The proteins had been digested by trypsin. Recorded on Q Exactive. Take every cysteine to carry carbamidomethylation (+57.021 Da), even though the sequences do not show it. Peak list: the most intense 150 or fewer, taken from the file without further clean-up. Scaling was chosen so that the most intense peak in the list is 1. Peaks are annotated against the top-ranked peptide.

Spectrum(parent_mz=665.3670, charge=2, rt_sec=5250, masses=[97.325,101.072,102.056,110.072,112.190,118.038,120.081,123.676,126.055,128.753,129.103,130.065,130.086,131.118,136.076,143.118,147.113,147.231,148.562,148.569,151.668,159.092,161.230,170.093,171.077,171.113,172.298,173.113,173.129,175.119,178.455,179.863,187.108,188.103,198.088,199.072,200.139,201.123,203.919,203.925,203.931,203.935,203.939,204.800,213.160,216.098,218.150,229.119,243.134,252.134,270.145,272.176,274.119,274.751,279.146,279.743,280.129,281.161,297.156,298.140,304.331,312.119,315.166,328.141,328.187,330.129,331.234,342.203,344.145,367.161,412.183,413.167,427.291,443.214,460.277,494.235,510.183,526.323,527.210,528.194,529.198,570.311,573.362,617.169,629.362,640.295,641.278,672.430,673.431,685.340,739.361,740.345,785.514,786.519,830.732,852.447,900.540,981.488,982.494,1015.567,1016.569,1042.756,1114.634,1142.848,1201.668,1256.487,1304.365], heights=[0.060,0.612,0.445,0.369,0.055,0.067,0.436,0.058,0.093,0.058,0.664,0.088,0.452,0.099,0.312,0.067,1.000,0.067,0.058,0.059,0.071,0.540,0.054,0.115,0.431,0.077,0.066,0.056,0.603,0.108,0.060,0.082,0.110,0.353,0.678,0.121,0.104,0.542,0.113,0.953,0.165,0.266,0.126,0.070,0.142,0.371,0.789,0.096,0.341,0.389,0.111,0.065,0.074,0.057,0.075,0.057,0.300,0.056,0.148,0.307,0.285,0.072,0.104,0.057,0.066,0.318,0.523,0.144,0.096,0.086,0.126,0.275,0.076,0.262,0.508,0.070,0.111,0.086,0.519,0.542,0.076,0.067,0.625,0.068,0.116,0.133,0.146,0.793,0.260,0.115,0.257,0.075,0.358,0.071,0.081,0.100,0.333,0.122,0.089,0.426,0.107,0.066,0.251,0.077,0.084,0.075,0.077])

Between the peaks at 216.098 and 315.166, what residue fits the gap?
The step is 99.068; valine (V) has residue mass 99.068 and matches it.

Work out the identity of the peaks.
- y1, 147.113
- y6, 672.430
- y2, 218.150
- b2-H2O, 198.088
- y1-H2O, 129.103
- y5, 573.362
- a1, 101.072
- y2-NH3, 201.123
- b5-NH3, 528.194
- y3, 331.234
- b5-H2O, 527.210
- y4, 460.277
- y1-NH3, 130.086
- E immonium, 102.056
- y9, 1015.567
- b2, 216.098
- y7, 785.514
- a2, 188.103
- internal LE, 243.134
- y8, 900.540
- internal VDD, 330.129
- b3-NH3, 298.140
- b4-NH3, 413.167
- internal VDDI, 443.214
- y6 iso1, 673.431
- b7-H2O, 739.361
- y10, 1114.634
- b3-H2O, 297.156
- b6-NH3, 641.278
- internal VLE, 342.203
- internal IV, 213.160
- b6-H2O, 640.295
- b4-H2O, 412.183
- b9-H2O, 981.488
- b2-NH3, 199.072
- internal SV, 187.108
- y9 iso1, 1016.569
- b3, 315.166
- y2-H2O, 200.139
- b8-H2O, 852.447
- internal DDI, 344.145
- internal DI, 229.119
- b9-H2O iso1, 982.494
- y11, 1201.668
- b5-NH3 iso1, 529.198
- b7-NH3, 740.345
- y7 iso1, 786.519
- internal DIV, 328.187

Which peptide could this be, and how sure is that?
QSVDDIVLELAK
Match probability: 99%
Could also be: none found

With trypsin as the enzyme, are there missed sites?
No site was missed.

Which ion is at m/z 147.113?
Assignment for m/z 147.113: y1, i.e. the last residue (K), charge 1+.

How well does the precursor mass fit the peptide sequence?
Calc. m/z 665.3666, error +0.5 ppm.